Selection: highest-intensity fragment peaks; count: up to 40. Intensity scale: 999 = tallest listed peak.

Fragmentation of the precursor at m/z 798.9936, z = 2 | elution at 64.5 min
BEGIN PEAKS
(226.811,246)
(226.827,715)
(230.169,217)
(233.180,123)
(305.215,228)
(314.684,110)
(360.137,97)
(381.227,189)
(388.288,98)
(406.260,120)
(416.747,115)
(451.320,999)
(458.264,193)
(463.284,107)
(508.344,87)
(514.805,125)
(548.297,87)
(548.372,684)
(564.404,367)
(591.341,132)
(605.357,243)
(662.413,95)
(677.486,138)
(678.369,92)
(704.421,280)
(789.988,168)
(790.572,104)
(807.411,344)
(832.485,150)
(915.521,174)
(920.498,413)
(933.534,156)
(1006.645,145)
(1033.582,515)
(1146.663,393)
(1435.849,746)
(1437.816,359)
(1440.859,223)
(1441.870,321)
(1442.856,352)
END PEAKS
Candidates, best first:
  (tmtpro)-GTQSELLIK(tmtpro) [very high, 99%]
Modifications: a TMTpro tag on the N-terminus and a TMTpro tag on K9 | Calculated monoisotopic mass: 1595.9744 Da | Precursor error: -1.1 ppm | Share of listed intensity explained: 40% | Backbone bonds with an ion: 7 of 8 | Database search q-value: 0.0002 | Source protein: Adenylate kinase (adk, P61115) | Location: 14-22 | Taxon: Bdellovibrio bacteriovorus | Precursor neutral mass: 1595.973 Da
Fragment ions:
| m/z | ion |
|---|---|
| 451.32 | y1+ |
| 564.40 | y2+ |
| 677.49 | y3+ |
| 790.57 | y4+ |
| 1006.65 | y6+ |
| 463.28 | b2+ |
| 591.34 | b3+ |
| 678.37 | b4+ |
| 807.41 | b5+ |
| 920.50 | b6+ |
| 1033.58 | b7+ |
| 1146.66 | b8+ |
| 789.99 | prec-H2O++ |
| 305.22 | intact tag |

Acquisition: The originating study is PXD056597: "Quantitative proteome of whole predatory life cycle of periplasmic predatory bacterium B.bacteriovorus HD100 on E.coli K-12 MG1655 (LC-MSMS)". The sample analysed here came from Bdellovibrio bacteriovorus HD100. Experimental condition: strain: HD100 and K-12 MG1655; material: cell pellet; genotype: wild type; medium: Ca/HEPES buffer. Cleaved with trypsin. Acquisition was done on Orbitrap Fusion Lumos.